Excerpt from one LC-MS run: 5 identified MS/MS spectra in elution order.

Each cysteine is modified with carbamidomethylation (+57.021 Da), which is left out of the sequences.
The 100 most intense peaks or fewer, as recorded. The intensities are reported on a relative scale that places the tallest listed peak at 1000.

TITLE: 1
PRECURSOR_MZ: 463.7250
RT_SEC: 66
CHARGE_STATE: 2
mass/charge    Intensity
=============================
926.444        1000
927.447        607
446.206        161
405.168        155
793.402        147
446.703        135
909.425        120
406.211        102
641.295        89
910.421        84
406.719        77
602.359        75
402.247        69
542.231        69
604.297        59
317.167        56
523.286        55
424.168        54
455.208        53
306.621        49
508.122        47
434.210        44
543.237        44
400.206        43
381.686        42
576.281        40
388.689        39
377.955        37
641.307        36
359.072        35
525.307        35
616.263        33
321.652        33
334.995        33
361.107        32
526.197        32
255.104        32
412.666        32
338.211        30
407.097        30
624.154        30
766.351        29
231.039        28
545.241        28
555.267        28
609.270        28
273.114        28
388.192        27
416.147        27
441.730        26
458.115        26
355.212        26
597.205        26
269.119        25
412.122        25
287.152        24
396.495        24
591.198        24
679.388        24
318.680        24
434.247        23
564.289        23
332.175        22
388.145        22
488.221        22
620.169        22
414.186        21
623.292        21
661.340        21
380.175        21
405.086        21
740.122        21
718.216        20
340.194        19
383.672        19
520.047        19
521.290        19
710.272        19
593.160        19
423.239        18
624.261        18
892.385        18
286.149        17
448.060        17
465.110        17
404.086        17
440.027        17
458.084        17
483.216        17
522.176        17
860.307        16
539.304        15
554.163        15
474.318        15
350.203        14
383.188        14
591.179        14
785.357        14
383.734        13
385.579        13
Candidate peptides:
- ERVHRDD (prob. 0.90)
Explained peaks: 405.168 [y3] | 793.402 [b6] | 641.295 [y5] | 542.231 [y4] | 455.208 [precursor-NH3++] | 543.237 [y4 13C] | 388.689 [b6-NH3++] | 388.192 [b6-H2O++] | 269.119 [b2-NH3] | 388.145 [y3-NH3] | 623.292 [y5-H2O] | 661.340 [b5-NH3] | 624.261 [y5-NH3] | 286.149 [b2]

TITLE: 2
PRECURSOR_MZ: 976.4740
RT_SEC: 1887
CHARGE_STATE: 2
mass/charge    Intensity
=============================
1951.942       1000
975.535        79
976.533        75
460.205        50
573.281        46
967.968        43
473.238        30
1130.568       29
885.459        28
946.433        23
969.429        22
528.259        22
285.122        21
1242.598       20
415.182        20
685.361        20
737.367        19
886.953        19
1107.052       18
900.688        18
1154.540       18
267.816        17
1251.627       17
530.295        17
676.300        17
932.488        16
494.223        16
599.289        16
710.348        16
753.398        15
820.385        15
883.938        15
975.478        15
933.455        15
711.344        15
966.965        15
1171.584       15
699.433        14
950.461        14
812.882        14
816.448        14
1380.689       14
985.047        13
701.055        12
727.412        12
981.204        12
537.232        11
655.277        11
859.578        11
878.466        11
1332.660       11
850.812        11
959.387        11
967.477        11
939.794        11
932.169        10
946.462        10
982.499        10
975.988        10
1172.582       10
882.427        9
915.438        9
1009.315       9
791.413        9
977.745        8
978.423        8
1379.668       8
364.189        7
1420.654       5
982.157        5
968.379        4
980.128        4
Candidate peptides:
- WCLIHATHINATETER (prob. 0.90)
Explained peaks: 1951.942 [precursor] | 460.205 [b3] | 573.281 [b4] | 967.968 [precursor-NH3++] | 1242.598 [y11] | 1154.540 [y10-NH3] | 710.348 [b5] | 820.385 [y7] | 933.455 [y8] | 1171.584 [y10] | 1172.582 [y10 13C] | 882.427 [b7] | 1379.668 [y12]

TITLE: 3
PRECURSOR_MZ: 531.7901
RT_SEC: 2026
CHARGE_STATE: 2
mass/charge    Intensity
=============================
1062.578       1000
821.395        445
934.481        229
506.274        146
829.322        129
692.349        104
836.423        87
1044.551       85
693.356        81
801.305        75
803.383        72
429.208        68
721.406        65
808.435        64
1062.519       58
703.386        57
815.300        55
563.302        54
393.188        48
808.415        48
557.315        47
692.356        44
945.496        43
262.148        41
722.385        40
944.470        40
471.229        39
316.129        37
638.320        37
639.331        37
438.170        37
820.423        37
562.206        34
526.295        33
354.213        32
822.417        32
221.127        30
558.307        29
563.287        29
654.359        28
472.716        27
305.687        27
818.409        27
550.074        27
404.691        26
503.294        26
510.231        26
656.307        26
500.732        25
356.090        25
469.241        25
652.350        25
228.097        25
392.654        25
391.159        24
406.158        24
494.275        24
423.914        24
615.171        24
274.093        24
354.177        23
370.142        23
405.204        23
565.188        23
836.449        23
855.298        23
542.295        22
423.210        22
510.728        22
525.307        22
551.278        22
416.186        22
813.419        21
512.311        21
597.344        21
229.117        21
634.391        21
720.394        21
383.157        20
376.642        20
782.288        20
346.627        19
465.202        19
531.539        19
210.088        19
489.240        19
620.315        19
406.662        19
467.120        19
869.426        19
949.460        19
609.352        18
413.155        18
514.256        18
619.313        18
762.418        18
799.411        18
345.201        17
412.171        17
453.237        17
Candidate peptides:
- KLEWLMSR (prob. 0.99)
Explained peaks: 1062.578 [precursor] | 821.395 [y6] | 934.481 [y7] | 506.274 [y4] | 803.383 [y6-H2O] | 393.188 [y3] | 557.315 [b4] | 692.356 [y5] | 262.148 [y2] | 542.295 [int(LEWL)] | 489.240 [y4-NH3]

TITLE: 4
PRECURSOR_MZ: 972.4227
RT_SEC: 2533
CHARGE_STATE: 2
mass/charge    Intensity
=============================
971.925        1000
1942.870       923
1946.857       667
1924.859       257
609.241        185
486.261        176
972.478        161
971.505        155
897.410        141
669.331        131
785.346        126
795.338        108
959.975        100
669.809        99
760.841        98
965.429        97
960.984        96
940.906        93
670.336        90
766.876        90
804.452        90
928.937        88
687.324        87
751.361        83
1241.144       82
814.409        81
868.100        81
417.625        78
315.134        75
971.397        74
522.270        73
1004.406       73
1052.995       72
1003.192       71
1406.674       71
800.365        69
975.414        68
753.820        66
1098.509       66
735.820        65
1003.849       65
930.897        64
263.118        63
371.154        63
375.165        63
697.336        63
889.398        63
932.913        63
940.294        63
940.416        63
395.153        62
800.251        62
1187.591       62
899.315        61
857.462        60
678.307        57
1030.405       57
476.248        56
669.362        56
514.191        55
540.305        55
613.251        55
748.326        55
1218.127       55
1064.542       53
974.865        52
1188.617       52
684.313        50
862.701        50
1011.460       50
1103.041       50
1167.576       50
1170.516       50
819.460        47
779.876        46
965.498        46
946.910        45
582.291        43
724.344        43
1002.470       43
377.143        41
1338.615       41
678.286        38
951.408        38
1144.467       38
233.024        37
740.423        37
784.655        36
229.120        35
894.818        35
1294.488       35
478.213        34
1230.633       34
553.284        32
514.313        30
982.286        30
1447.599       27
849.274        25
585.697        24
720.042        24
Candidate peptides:
- FNDPDWASNPMFDLM(ox)K (prob. 0.90)
Explained peaks: 897.410 [y7] | 669.331 [y5] | 670.336 [y5 13C] | 800.365 [y6] | 1098.509 [y9] | 735.820 [y12++] | 940.416 [precursor-CH4SO++] | 678.307 [y11++] | 1030.405 [b9-NH3] | 1011.460 [y8] | 377.143 [b3] | 1144.467 [b10]

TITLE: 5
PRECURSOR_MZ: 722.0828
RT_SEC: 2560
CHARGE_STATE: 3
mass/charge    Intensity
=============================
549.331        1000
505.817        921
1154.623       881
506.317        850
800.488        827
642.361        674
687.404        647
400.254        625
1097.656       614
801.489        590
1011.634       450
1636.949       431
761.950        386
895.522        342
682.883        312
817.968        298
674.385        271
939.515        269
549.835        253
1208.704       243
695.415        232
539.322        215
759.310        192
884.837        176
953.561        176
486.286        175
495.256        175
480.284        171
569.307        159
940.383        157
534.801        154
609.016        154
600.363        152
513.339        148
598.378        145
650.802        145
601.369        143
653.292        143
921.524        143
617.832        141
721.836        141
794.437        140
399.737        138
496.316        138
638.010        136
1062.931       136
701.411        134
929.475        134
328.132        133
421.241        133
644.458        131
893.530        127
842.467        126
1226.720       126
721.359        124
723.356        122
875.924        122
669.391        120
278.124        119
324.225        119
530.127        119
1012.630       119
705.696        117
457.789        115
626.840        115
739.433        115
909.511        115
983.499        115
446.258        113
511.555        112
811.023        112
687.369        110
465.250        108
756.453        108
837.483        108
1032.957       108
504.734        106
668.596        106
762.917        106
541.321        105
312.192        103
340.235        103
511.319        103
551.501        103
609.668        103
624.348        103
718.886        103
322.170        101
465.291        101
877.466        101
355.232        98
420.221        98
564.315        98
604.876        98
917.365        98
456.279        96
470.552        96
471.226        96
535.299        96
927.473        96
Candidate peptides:
- MKTPALPTVQSPLLSSLPGVK (prob. 0.90)
Explained peaks: 549.331 [y11++] | 505.817 [y10++] | 1154.623 [b11] | 506.317 [y10++ 13C] | 800.488 [y8] | 642.361 [b6] | 687.404 [y7] | 400.254 [y4] | 1097.656 [y11] | 801.489 [y8 13C] | 761.950 [y15++] | 682.883 [b13++] | 549.835 [y11++ 13C] | 1208.704 [y12-NH3] | 480.284 [int(PALPT)] | 569.307 [b11-NH3++] | 600.363 [y6] | 513.339 [y5] | 921.524 [b9-H2O] | 617.832 [b12-NH3++] | 496.316 [y5-NH3] | 893.530 [y18-H2O++] | 669.391 [y7-H2O] | 324.225 [int(PLL)] | 739.433 [b14++] | 312.192 [int(LPT)] | 624.348 [b6-H2O]

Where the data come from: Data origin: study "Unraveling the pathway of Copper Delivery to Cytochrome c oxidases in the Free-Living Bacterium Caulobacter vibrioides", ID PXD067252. This one is from Caulobacter vibrioides NA1000. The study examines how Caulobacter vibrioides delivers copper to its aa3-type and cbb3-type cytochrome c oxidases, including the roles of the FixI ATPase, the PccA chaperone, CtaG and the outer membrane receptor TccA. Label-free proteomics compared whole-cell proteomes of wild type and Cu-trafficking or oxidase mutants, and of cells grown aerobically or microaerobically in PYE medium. Recorded for this sample: strain: NA1000; material: whole cells. Proteins were proteolysed with trypsin. The instrument was timsTOF Pro.